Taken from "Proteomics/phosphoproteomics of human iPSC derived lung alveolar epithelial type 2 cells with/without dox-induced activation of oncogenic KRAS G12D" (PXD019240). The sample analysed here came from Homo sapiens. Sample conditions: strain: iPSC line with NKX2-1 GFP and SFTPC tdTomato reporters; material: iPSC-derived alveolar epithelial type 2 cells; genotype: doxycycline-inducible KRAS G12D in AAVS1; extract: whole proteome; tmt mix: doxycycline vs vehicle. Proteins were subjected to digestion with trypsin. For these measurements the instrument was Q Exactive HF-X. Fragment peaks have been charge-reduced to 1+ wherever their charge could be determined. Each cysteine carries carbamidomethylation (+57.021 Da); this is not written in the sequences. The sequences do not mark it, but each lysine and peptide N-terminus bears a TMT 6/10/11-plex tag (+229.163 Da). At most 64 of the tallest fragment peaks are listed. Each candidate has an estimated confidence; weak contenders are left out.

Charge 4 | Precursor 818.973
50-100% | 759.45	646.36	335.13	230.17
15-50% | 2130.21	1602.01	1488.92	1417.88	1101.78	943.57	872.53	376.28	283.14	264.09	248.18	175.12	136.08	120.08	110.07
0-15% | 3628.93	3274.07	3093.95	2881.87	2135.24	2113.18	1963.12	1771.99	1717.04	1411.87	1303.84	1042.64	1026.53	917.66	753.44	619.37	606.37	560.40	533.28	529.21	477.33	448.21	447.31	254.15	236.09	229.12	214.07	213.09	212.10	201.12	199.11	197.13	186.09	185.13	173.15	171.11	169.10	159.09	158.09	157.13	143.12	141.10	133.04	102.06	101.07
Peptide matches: {"ESSLILAVTPANMDLANSDALKLAK": "99%"}
Modified residues: only the fixed ones; Elemental formula: C136[13C]12H253N32[15N]3O44S; Calculated mass: 3271.8670 Da; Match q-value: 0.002; Measured neutral mass: 3271.863 Da
Fragment matches: [(230.17, "whole tag"), (759.45, "b5"), (646.36, "b4"), (872.53, "b6"), (376.28, "y1"), (943.57, "b7"), (283.14, "PAN internal"), (1101.78, "y6"), (1488.92, "y10"), (2130.21, "y16"), (1602.01, "y11"), (1417.88, "y9"), (169.10, "PA internal"), (201.12, "SL internal"), (102.06, "Imm-E"), (533.28, "b3"), (447.31, "y2"), (141.10, "PA-CO internal"), (1717.04, "y12"), (529.21, "PANMD internal"), (560.40, "y3"), (186.09, "AN internal"), (1303.84, "y8"), (171.11, "AV internal"), (199.11, "TP internal"), (185.13, "LA internal"), (917.66, "y4"), (229.12, "DL internal"), (143.12, "AV-CO internal"), (1042.64, "b8"), (2113.18, "y16-NH3"), (157.13, "LA-CO internal"), (158.09, "AN-CO internal")]